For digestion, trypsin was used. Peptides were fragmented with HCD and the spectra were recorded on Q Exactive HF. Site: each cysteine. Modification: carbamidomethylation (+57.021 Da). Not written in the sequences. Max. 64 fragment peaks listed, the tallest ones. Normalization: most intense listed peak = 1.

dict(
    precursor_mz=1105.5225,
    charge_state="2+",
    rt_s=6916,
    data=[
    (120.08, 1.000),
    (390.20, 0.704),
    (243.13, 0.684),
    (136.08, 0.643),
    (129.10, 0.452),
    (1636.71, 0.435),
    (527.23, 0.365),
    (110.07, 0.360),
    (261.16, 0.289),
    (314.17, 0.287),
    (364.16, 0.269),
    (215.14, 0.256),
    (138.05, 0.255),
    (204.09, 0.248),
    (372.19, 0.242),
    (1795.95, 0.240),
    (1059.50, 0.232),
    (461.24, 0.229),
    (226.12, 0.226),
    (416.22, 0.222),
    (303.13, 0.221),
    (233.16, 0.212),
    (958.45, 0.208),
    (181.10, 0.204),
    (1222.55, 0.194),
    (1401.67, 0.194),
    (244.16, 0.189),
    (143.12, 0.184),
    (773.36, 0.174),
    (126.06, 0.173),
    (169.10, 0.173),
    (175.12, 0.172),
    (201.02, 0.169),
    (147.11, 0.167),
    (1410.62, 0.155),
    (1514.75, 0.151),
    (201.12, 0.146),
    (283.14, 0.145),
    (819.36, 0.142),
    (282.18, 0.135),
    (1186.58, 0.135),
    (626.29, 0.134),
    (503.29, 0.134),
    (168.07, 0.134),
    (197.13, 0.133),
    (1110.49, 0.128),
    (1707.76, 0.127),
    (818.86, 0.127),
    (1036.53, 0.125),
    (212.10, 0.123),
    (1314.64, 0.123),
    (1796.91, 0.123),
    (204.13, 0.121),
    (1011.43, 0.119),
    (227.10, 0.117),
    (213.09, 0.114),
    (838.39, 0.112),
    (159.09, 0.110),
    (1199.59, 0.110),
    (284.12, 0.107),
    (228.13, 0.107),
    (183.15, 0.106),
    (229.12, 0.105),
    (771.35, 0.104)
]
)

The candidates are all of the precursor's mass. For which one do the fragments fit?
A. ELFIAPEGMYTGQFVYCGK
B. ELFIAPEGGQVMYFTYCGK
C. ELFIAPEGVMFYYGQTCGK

Candidate A: ELFIAPEGMYTGQFVYCGK.

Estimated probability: 99%
Peak assignments:
120.08 → immonium F
129.10 → y1-H2O
136.08 → immonium Y
147.11 → y1
169.10 → internal AP
204.13 → y2
215.14 → a2
227.10 → internal PE
233.16 → internal LF-CO
243.13 → b2
261.16 → internal LF
282.18 → internal IAP
284.12 → internal PEG
364.16 → y3
372.19 → b3-H2O
390.20 → b3
503.29 → b4
527.23 → y4
626.29 → y5
773.36 → y6
818.86 → y14(2+)
819.36 → y14(2+) 13C
958.45 → y8
1059.50 → y9
1222.55 → y10
1410.62 → y12
1636.71 → y14
1707.76 → y15